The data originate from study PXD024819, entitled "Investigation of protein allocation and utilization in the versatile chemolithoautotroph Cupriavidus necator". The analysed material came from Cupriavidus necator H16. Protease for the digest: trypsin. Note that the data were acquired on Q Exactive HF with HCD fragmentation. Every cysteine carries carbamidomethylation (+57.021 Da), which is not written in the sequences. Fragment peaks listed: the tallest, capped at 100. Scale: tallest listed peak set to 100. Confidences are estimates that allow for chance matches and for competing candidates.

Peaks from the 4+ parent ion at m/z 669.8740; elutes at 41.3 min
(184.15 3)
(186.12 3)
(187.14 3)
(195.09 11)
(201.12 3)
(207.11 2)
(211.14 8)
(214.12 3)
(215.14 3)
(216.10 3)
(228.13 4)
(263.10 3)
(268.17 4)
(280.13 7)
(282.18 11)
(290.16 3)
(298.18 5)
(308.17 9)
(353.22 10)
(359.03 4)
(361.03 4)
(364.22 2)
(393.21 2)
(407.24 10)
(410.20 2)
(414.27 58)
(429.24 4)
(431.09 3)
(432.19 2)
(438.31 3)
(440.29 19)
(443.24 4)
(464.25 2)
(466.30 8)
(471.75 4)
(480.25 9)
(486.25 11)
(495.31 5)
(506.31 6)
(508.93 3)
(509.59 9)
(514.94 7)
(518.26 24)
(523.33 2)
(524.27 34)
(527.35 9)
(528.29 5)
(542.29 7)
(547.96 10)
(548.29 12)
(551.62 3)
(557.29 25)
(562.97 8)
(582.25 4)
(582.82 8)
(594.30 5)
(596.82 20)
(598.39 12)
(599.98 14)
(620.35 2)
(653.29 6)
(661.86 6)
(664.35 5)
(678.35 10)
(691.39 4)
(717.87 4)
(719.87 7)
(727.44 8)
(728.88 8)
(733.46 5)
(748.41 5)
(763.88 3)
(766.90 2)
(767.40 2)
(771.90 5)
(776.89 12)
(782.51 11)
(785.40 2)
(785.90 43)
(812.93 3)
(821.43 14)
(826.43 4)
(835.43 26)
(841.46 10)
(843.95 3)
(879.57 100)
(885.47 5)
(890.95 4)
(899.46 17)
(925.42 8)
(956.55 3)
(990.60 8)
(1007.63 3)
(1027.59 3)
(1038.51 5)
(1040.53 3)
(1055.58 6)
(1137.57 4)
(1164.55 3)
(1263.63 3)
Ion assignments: 186.12 = internal VN-CO, 195.09 = b2, 211.14 = internal PI, 214.12 = internal VN, 216.10 = internal TN, 228.13 = internal VQ, 268.17 = internal LPG, 282.18 = internal PIA, 290.16 = b3-H2O, 308.17 = b3, 353.22 = internal PIAA, 407.24 = b4, 414.27 = y4, 440.29 = y9^2, 443.24 = b9^2, 466.30 = internal PIAAL, 471.75 = b10^2, 486.25 = b14^3, 506.31 = b5, 524.27 = b15^3, 527.35 = y5, 528.29 = b11^2, 557.29 = b16^3, 596.82 = b12^2, 598.39 = y6, 599.98 = b17^3, 620.35 = b6, 678.35 = b13^2, 691.39 = b7, 719.87 = b14-H2O^2, 728.88 = b14^2, 748.41 = b8, 776.89 = b15-H2O^2, 782.51 = y8, 785.90 = b15^2, 826.43 = b16-H2O^2, 835.43 = b16^2, 879.57 = y9, 885.47 = b9, 890.95 = b17-NH3^2, 899.46 = b17^2, 990.60 = y10-NH3, 1007.63 = y10, 1055.58 = b11
Leading candidate: HGLVVNAGHGLHYTNVQPIAALPGIK
Reliability: 0.99
Not ruled out: n/a
Mods: none; Formula: C122H194N36O32; Intensity explained: 67%; Backbone bonds with an ion: 20 of 25; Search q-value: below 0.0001; Neutral mass: 2675.467 Da; Stretches of unproven order: H1-G2, I19-A20, P23-K26